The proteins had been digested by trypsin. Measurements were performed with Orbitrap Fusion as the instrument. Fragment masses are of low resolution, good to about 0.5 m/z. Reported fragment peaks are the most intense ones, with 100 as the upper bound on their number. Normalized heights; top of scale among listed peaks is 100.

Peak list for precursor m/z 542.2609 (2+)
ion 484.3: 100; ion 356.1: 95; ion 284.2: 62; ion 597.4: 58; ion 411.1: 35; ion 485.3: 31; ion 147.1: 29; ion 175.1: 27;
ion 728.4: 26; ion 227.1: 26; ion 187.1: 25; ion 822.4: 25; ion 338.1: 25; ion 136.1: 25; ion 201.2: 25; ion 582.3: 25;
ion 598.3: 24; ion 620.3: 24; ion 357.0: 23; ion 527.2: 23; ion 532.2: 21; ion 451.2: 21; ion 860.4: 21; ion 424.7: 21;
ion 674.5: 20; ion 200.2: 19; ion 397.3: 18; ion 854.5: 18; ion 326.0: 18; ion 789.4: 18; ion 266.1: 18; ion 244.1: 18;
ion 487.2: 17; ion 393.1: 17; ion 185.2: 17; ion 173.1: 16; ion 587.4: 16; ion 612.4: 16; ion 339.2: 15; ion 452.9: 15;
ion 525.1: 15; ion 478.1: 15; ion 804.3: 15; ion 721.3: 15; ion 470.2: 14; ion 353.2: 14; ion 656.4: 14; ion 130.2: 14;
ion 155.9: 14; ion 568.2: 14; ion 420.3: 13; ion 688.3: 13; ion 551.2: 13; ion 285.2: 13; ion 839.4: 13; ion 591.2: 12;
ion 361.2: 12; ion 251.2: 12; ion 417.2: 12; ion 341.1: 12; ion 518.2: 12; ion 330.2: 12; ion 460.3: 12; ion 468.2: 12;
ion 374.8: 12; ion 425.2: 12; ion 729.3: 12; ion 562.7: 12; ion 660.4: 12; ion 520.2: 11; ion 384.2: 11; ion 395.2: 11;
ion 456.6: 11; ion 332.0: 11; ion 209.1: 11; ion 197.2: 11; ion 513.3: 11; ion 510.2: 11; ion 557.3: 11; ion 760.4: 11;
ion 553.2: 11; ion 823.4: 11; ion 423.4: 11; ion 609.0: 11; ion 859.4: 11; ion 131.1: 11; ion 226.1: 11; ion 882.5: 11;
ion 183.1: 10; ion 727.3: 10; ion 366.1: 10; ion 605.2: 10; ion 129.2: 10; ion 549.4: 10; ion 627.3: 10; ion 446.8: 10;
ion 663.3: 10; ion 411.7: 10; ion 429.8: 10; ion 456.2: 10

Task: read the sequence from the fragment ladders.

The precursor sits at m/z 542.2609 with charge 2+, so the neutral mass is 1082.507 Da.

y-ion series, C-terminus onward, starting at 19.018 (water plus a proton):
y1 147.1: +128.1 = K/Q
y2 284.2: +137.1 = H
y3 397.3: +113.1 = L/I
y4 484.3: +87.0 = S
y5 597.4: +113.1 = L/I
y6 728.4: +131.0 = M
Last y ion to whole peptide (MH+): 355.1 = a stretch that the mass alone does not identify

Reading the b ions from the N-terminus, with a proton (1.007) as the start:
b2 227.1: +226.1 = tentatively E + P, or L/I + L/I, order unknown
b3 356.1: +129.0 = E

These singly charged ions give only part of the sequence: [gap 226.1]EMLSLH(K/Q). Leu and Ile weigh the same, so both are written L.

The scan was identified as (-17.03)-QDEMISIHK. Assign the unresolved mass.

226.1 = (-17.03)-QD (calculated 226.059)
Peptide mass: 1082.507 Da (calculated).

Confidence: near certain, 99%
Matched peaks: 147.1 (y1+); 209.1 (b2-H2O+); 227.1 (b2+); 266.1 (y2-H2O+); 284.2 (y2+); 338.1 (b3-H2O+); 356.1 (b3+); 357.0 (b3+ M+1); 397.3 (y3+); 484.3 (y4+); 485.3 (y4+ M+1); 597.4 (y5+); 598.3 (y5+ M+1); 728.4 (y6+); 729.3 (y6+ M+1)